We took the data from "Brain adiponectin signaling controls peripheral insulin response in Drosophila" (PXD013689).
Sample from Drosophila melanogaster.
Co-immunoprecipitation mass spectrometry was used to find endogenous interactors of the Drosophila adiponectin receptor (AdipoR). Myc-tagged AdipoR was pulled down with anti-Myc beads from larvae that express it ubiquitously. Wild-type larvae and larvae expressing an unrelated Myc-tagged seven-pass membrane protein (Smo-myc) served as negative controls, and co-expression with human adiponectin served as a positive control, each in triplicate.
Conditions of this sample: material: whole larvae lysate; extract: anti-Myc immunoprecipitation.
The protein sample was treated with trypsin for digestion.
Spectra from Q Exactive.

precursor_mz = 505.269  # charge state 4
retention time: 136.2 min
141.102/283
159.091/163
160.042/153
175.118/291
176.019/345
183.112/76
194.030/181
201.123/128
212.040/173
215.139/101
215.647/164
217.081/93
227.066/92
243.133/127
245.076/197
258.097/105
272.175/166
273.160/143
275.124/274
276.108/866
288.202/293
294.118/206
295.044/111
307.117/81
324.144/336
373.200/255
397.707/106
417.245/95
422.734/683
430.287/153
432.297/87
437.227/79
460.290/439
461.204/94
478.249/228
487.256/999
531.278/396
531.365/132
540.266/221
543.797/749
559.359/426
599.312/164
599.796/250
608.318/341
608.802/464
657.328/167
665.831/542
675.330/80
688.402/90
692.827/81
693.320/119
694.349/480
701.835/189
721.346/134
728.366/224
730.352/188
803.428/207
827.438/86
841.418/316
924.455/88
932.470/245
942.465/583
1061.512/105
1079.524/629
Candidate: KLAFVEDELEVAEDRVR (confidence 99%)
Molecular formula: C88H144N24O30
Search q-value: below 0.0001
From protein: Tropomyosin-2 (Tm2, P09491)
Taxon: Drosophila melanogaster
Observed mass: 2017.047 Da
Fragment assignments: 175.118 y1, 430.287 y3, 215.647 y3^2+, 273.160 y4^2+, 373.200 y6^2+, 422.734 y7^2+, 487.256 y8^2+, 543.797 y9^2+, 608.318 y10^2+, 665.831 y11^2+, 730.352 y12^2+, 460.290 b4, 559.359 b5, 688.402 b6, 803.428 b7, 932.470 b8, 657.328 y5-17, 728.366 y6-17, 827.438 y7-17, 478.249 y8-18^2+, 599.312 y10-18^2+, 721.346 y12-18^2+, 432.297 a4, 531.365 a5, 215.139 EL-28 internal, 217.081 ED-28 internal, 227.066 ED-18 internal, 243.133 EL internal, 245.076 ED internal